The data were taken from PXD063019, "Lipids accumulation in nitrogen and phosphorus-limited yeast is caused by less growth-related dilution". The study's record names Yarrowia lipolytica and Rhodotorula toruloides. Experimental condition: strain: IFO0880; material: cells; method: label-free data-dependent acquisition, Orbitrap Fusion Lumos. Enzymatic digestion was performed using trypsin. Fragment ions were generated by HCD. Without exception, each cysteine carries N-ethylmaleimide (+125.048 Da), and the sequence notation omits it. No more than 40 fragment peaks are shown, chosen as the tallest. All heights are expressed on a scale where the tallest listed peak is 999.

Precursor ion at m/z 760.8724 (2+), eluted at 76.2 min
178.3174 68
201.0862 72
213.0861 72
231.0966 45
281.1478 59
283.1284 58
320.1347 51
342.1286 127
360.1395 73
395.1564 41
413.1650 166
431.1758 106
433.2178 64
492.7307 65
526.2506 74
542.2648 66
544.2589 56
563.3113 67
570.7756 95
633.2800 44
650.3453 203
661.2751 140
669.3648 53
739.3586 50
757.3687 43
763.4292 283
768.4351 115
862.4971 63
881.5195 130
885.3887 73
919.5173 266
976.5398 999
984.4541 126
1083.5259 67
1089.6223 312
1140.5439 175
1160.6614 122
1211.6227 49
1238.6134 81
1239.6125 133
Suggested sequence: RGDNIIVICETY, probability 0.80
Peak labels:
178.3174 68 unassigned
201.0862 72 unassigned
213.0861 72 unassigned
231.0966 45 unassigned
281.1478 59 unassigned
283.1284 58 y2
320.1347 51 unassigned
342.1286 127 unassigned
360.1395 73 unassigned
395.1564 41 unassigned
413.1650 166 unassigned
431.1758 106 unassigned
433.2178 64 unassigned
492.7307 65 unassigned
526.2506 74 unassigned
542.2648 66 unassigned
544.2589 56 unassigned
563.3113 67 unassigned
570.7756 95 unassigned
633.2800 44 unassigned
650.3453 203 unassigned
661.2751 140 unassigned
669.3648 53 b6
739.3586 50 unassigned
757.3687 43 unassigned
763.4292 283 unassigned
768.4351 115 b7
862.4971 63 unassigned
881.5195 130 b8
885.3887 73 unassigned
919.5173 266 unassigned
976.5398 999 unassigned
984.4541 126 unassigned
1083.5259 67 unassigned
1089.6223 312 unassigned
1140.5439 175 unassigned
1160.6614 122 unassigned
1211.6227 49 unassigned
1238.6134 81 b10
1239.6125 133 unassigned